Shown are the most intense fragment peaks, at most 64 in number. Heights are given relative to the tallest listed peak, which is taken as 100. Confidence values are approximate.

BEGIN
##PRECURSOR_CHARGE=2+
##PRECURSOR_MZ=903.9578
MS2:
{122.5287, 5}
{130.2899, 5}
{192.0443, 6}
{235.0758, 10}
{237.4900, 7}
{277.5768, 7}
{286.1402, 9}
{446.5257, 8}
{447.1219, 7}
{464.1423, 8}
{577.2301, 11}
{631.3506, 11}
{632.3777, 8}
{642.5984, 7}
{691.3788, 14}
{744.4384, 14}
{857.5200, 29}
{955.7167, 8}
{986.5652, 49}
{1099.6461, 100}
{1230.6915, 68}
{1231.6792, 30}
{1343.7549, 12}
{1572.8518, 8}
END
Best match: SM[+15.9949]DNLMLELLQTGAVR (near certain, 99%)
Formula: C75H131N21O26S2
Precursor error: -0.3 ppm
Intensity explained: 74%
Bonds covered: 8 of 15
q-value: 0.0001
Protein's organism: Trichoplusia ni
Observed mass: 1805.901 Da
Residues the ladder does not order: S1-M2, D3-N4, Q11-R16
Labelled peaks: y6 631.3506; y7 744.4384; y8 857.5200; y9 986.5652; y10 1099.6461; y11 1230.6915; y12 1343.7549; y14 1572.8518; b2 235.0758; b4 464.1423; b5 577.2301; b4-17 447.1219

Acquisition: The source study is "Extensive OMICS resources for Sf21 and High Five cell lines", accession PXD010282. Species listed for the study: Spodoptera frugiperda and Trichoplusia ni. The sample: strain: High Five; material: cells; extract: tryptic peptides, high pH reversed-phase prefractionated; method: MaxQuant Andromeda peak list, HCD FTMS. Digestion was done with trypsin. These are deconvoluted peaks, so an ion of higher charge, the precursor included, can appear at its 1+ m/z.